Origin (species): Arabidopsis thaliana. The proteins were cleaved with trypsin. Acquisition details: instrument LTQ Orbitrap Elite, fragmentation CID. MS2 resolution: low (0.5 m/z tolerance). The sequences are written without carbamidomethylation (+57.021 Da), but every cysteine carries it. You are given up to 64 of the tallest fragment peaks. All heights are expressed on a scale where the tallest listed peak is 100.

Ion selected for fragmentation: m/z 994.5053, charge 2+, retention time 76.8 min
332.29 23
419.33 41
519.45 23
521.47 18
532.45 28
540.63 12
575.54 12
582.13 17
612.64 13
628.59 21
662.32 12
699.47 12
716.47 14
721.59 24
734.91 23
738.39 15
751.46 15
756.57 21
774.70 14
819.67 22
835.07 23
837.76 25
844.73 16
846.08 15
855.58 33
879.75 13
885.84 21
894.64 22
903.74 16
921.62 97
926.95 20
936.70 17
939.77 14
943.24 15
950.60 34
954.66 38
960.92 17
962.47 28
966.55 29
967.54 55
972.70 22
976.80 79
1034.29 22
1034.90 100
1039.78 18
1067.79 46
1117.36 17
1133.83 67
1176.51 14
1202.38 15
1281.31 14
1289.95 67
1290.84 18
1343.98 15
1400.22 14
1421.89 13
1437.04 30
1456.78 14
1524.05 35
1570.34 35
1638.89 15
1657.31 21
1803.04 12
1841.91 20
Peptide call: SDVYSFGVVLM[+15.9949]ELLSGQK
ID confidence: firm, 99%
Molecular formula: C89H142N20O29S | Monoisotopic mass: 1986.9972 Da | Error: -0.6 ppm | Intensity explained: 51% | Cleavages seen: 13 of 17
Peak identities:
ion	m/z
y3	332.29
y4	419.33
y5	532.45
y7	774.70
y8	921.62
y9	1034.90
y10	1133.83
y12	1289.95
y13	1437.04
y14	1524.05
b6	699.47
b7	756.57
b8	855.58
b9	954.66
b10	1067.79
b12	1343.98
b13	1456.78
b17	1841.91
y6-17	628.59
y8-18	903.74
b7-18	738.39
b8-18	837.76
b9-18	936.70
b15-18	1638.89
a10	1039.78
y12+i	1290.84